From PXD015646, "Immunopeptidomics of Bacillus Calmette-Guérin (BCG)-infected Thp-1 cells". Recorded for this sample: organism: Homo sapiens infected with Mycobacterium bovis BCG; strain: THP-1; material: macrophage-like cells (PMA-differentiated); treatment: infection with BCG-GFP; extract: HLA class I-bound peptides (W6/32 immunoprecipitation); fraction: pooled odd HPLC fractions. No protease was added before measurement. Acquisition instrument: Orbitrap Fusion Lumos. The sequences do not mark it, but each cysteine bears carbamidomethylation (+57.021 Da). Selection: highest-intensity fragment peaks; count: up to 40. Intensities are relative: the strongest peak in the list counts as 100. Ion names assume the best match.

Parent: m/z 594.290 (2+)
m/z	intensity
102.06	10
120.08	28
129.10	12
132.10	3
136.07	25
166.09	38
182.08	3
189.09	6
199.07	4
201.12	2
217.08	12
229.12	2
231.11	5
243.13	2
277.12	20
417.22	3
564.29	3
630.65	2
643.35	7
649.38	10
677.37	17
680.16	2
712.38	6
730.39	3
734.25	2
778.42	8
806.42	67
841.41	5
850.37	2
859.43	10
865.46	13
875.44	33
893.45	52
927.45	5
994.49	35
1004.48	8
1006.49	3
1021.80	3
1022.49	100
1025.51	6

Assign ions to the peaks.
- immonium E, 102.06
- immonium F, 120.08
- immonium Y, 136.07
- y1, 166.09
- internal-ES-CO, 189.09
- internal-ES-H2O, 199.07
- internal-ES, 217.08
- internal-LE, 243.13
- y2-H2O, 277.12
- b3, 417.22
- b4, 564.29
- internal-PRFLE, 643.35
- a5, 649.38
- b5, 677.37
- internal-PRFLES, 730.39
- a6, 778.42
- b6, 806.42
- a7, 865.46
- b7-H2O, 875.44
- b7, 893.45
- y7, 927.45
- a8, 994.49
- b8-H2O, 1004.48
- y8-H2O, 1006.49
- b8, 1022.49

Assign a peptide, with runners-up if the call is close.
YPRFLESEF [0.99]

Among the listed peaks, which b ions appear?
b3, b4, b5, b6, b7 and b8.

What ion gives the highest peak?
Assignment for m/z 1022.49: b8, i.e. the first 8 residues (YPRFLESE), charge 1+.

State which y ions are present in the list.
y1 and y7.